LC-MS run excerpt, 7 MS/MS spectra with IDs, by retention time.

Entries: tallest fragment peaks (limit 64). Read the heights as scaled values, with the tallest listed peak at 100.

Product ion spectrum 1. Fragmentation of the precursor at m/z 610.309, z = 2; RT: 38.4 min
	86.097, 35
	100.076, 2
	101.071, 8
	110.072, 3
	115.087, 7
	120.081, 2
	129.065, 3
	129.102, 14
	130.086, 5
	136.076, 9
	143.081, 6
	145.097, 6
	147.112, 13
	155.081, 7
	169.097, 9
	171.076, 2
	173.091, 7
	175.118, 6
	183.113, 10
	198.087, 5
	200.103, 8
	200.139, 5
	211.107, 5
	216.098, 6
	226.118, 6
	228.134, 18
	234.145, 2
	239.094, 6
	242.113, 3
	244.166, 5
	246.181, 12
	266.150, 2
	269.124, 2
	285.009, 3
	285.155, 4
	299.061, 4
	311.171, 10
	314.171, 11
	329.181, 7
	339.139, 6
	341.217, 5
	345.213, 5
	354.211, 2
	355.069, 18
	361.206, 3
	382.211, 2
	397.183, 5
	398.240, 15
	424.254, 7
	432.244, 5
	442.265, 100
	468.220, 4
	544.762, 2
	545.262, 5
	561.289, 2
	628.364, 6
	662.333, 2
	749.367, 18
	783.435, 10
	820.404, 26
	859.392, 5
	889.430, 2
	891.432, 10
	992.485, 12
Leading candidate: LNTAASTEADVK
Estimated probability: 0.99
Other contenders: none
Elemental formula: C50H86N14O21; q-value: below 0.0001; Source protein: Zinc finger protein 746 (Znf746, Q3U133)
Marked peaks: 147.112 y1 +K | 246.181 y2 +V | 361.206 y3 +D | 432.244 y4 +A | 561.289 y5 +E | 662.333 y6 +T | 749.367 y7 +S | 820.404 y8 +A | 891.432 y9 +A | 992.485 y10 +T | 228.134 b2 +LN | 329.181 b3 +T | 129.102 y1-H2O | 130.086 y1-NH3 | 544.762 y11-H2O²⁺ | 211.107 b2-NH3 | 311.171 b3-H2O | 382.211 b4-H2O | 200.139 a2 | 86.097 imm(L/I)

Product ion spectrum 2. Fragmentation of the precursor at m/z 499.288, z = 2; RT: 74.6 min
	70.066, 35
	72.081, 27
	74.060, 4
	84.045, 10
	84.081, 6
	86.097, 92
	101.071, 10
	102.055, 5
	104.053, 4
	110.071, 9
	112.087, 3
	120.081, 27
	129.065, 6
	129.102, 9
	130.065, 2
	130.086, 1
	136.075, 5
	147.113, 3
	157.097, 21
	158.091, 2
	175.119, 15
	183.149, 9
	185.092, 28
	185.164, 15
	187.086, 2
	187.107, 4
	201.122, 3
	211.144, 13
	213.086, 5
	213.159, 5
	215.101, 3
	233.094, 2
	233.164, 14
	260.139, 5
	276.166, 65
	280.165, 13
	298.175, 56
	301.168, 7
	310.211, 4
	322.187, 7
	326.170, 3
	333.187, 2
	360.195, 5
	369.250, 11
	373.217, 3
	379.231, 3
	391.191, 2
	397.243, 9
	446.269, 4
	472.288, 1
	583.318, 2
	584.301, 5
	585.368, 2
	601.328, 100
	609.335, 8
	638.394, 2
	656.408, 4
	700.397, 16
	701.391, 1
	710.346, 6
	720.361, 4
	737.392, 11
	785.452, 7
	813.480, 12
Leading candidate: SPLVPLDTR
Estimated probability: 0.99
Other contenders: none
Elemental formula: C44H76N12O14; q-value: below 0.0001; Source protein: Ankyrin repeat domain-containing protein SOWAHB (Sowahb, Q8BZW2)
Marked peaks: 175.119 y1 +R | 276.166 y2 +T | 391.191 y3 +D | 601.328 y5 +PL | 301.168 y5²⁺ | 700.397 y6 +V | 813.480 y7 +L | 185.092 b2 +SP | 298.175 b3 +L | 397.243 b4 +V | 158.091 y1-NH3 | 583.318 y5-H2O | 584.301 y5-NH3 | 280.165 b3-H2O | 379.231 b4-H2O | 157.097 a2 | 369.250 a4 | 183.149 internal PL-CO | 211.144 internal PL | 310.211 internal PLV | 326.170 internal PLD | 70.066 imm(P) | 72.081 imm(V) | 74.060 imm(T) | 86.097 imm(L/I) | 112.087 imm(R-NH3)
Apparently also in the isolation window: LVEALVPTR, charge 2, m/z 499.30; its peaks: 213.159 b2 | 373.217 y3 | 472.288 y4 | 585.368 y5 | 656.408 y6 | 785.452 y7

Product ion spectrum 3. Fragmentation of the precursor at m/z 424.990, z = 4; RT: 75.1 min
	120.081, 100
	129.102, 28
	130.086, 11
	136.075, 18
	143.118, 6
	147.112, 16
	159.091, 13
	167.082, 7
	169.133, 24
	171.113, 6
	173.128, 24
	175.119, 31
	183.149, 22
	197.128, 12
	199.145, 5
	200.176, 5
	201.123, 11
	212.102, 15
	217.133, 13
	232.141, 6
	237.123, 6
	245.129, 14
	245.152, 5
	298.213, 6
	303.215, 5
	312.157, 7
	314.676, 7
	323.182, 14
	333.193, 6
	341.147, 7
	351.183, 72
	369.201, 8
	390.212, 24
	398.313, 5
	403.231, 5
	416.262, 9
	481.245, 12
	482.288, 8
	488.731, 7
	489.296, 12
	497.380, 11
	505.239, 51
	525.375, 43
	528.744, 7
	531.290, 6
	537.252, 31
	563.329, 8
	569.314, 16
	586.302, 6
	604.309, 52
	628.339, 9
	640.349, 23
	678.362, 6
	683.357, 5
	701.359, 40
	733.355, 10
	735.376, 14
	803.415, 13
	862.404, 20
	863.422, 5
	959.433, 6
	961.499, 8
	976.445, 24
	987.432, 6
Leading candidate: KVVVVVPNEEDWKR
Estimated probability: 0.99
Other contenders: none
Elemental formula: C77H125N21O22; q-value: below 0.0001; Source protein: Heterogeneous nuclear ribonucleoprotein U-like protein 2 (Hnrnpul2, Q00PI9)
Marked peaks: 175.119 y1 +R | 303.215 y2 +K | 489.296 y3 +W | 245.152 y3²⁺ | 604.309 y4 +D | 733.355 y5 +E | 245.129 y5³⁺ | 862.404 y6 +E | 976.445 y7 +N | 488.731 y7²⁺ | 537.252 y8²⁺ +P | 735.376 y12²⁺ | 525.375 b5 | 586.302 y4-H2O | 959.433 y7-NH3 | 528.744 y8-NH3²⁺ | 200.176 a2 | 497.380 a5 | 298.213 internal VVV | 341.147 internal PNE | 159.091 imm(W)
Apparently also in the isolation window: LSLGTYASLHGR, charge 3, m/z 425.57; its peaks: 201.123 b2 | 232.141 y2 | 369.201 y3 | 569.314 y5 | 640.349 y6 | 803.415 y7

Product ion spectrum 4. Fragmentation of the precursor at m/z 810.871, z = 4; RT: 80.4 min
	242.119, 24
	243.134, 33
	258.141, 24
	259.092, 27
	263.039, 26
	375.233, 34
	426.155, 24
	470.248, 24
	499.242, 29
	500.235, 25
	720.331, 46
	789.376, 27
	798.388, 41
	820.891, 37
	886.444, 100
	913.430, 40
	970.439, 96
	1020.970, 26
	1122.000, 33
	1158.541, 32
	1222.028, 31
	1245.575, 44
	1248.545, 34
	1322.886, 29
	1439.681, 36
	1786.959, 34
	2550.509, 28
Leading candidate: GEAGQELLAEDSTDGQSLGHSNTGPGNQDSLR
Estimated probability: 0.90
Other contenders: none
Elemental formula: C129H206N42O56; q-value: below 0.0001; Source protein: Torsin-1A-interacting protein 2 (Tor1aip2, Q8BYU6)
Marked peaks: 375.233 y3 +SLR | 789.376 y7 | 886.444 y8 +P | 1158.541 y11 +NTG | 1245.575 y12 +S | 1439.681 y14 +GH | 720.331 y14²⁺ | 970.439 y19²⁺ | 1020.970 y20²⁺ +T | 1122.000 y22²⁺ +DS | 1222.028 y24²⁺ +AE | 798.388 b8 | 426.155 b5-NH3 | 243.134 internal EL | 258.141 internal SLG

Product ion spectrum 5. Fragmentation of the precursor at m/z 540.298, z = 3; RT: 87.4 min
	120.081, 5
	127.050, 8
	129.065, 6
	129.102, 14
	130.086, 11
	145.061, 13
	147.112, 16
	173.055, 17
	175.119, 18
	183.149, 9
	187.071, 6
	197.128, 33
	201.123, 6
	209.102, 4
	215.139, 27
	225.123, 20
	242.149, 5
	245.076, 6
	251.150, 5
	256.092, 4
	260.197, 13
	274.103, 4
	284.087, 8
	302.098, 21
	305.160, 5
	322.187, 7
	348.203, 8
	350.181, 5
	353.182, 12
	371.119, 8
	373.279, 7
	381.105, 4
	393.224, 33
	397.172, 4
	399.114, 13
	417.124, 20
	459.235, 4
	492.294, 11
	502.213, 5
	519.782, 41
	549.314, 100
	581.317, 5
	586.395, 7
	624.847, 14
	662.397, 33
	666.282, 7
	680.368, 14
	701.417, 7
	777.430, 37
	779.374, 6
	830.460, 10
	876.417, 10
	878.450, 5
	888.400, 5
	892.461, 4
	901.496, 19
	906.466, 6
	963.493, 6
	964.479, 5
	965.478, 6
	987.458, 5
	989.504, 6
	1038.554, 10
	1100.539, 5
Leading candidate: ELQPIHAEDGGVLLK
Estimated probability: 0.99
Other contenders: none
Elemental formula: C72H119N19O23; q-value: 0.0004; Source protein: Serine/threonine-protein kinase RIO1 (Riok1, Q922Q2)
Marked peaks: 147.112 y1 +K | 260.197 y2 +L | 373.279 y3 +L | 586.395 y6 +GGV | 701.417 y7 +D | 830.460 y8 +E | 901.496 y9 +A | 1038.554 y10 +H | 519.782 y10²⁺ | 624.847 y12²⁺ +PI | 129.102 y1-H2O | 130.086 y1-NH3 | 680.368 y13-NH3²⁺ | 225.123 b2-H2O | 353.182 b3-H2O | 215.139 a2 | 284.087 internal EDG-H2O | 302.098 internal EDG | 322.187 internal IHA | 348.203 internal PIH

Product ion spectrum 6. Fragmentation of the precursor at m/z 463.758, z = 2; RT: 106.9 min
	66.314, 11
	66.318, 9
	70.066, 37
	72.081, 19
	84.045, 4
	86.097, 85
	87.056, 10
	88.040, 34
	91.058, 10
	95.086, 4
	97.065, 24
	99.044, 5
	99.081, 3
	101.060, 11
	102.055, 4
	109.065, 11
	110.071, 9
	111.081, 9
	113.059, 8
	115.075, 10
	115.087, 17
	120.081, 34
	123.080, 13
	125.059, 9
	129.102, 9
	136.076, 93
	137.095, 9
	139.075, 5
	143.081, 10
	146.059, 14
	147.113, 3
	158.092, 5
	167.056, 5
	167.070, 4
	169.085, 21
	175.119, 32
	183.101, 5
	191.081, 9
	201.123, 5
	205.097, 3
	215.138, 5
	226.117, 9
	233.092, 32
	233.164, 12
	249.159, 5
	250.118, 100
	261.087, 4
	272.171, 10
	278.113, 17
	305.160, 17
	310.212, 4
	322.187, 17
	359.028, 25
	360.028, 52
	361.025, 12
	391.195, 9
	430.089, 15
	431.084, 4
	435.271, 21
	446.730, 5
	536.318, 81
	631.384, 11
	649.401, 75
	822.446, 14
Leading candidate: NYLTIFR
Estimated probability: 0.99
Other contenders: none
Elemental formula: C44H67N11O11; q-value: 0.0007; Source protein: Calpain-1 catalytic subunit (Capn1, O35350)
Marked peaks: 175.119 y1 +R | 322.187 y2 +F | 435.271 y3 +I | 536.318 y4 +T | 649.401 y5 +L | 278.113 b2 +NY | 391.195 b3 +L | 158.092 y1-NH3 | 305.160 y2-NH3 | 261.087 b2-NH3 | 87.056 a1 | 250.118 a2 | 215.138 internal LT | 86.097 imm(L/I) | 120.081 imm(F) | 136.076 imm(Y)

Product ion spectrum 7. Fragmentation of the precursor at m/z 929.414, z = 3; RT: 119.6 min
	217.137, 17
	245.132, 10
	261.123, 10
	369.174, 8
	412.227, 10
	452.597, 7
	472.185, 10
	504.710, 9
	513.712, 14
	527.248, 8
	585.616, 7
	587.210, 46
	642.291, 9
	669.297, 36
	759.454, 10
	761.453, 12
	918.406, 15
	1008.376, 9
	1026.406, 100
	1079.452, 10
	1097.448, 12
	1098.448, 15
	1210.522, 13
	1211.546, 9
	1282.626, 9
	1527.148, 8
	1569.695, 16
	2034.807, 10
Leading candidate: MLESGLPEMNDPYVLAPGDDDDHQK
Estimated probability: 0.90
Other contenders: none
Elemental formula: C118H180N30O44S2; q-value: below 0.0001; Source protein: Zinc finger protein 384 (Zfp384, Q3U1E7)
Marked peaks: 412.227 y3 +HQK | 527.248 y4 +D | 642.291 y5 +D | 1026.406 y9 | 513.712 y9²⁺ | 1097.448 y10 +A | 1210.522 y11 +L | 1569.695 y14 +PYV | 245.132 b2 +ML | 1008.376 y9-H2O | 504.710 y9-H2O²⁺ | 1079.452 y10-H2O | 217.137 a2 | 261.123 internal PY | 472.185 internal PEMN | 587.210 internal PEMND | 1098.448 y10 isotope

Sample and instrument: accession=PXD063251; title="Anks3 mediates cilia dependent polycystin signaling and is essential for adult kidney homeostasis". Sampled organism(s): Mus musculus. Anti-Anks3 immunoprecipitation with Protein G magnetic beads; SDS-PAGE, 75 kDa band excised, in-gel reduction, alkylation and trypsin digestion; nanoACQUITY C18 nanoLC, Orbitrap HCD MS/MS, label-free quantitation, triplicate injections. The sample: strain: Pkd1 flox/flox; Pax8rtTA; TetOCre; material: primary kidney cell culture; extract: anti-Anks3 immunoprecipitate, 75 kDa gel band. The protease here was trypsin. Acquisition was done on Q Exactive Plus.